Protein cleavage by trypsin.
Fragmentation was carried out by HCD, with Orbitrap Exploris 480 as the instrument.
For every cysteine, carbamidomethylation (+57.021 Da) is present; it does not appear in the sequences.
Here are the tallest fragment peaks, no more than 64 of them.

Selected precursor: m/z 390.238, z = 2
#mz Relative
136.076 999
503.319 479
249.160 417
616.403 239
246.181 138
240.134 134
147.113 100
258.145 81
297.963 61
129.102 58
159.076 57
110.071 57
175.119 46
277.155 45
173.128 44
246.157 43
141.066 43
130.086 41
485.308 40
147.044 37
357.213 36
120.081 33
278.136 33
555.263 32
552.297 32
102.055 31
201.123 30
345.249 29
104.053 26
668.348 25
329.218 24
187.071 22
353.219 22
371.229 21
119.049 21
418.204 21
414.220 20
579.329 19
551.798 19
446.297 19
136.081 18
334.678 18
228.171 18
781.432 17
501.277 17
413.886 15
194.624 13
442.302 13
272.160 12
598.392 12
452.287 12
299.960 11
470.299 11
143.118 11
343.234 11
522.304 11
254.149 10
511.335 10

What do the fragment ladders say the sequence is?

Since the precursor at m/z 390.238 has charge 2+, its neutral mass is 778.461 Da.

y series, read from the C-terminus, beginning at water plus a proton (19.018):
y1 147.113: +128.095 = K
y2 246.181: +99.068 = V
y3 345.249: +99.068 = V
y4 446.297: +101.048 = T
y5 503.319: +57.022 = G
y6 616.403: +113.084 = L/I
Step from the final y ion to the whole peptide (MH+): 163.07 = Y

The match is YLGTVVK (calculated mass 778.459 Da). The mass differences alone cannot distinguish L from I.

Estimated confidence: high, 99%
Fragment assignments:
147.113: y1
246.181: y2
345.249: y3
446.297: y4
503.319: y5
616.403: y6
277.155: b2
129.102: y1-18
130.086: y1-17
228.171: y2-18
485.308: y5-18
598.392: y6-18
249.160: a2
141.066: internal GT-18
159.076: internal GT
173.128: internal TV-28
201.123: internal TV
240.134: internal GTV-18
254.149: internal LGT-18
258.145: internal GTV
272.160: internal LGT
357.213: internal GTVV
371.229: internal LGTV
136.076: imm. Y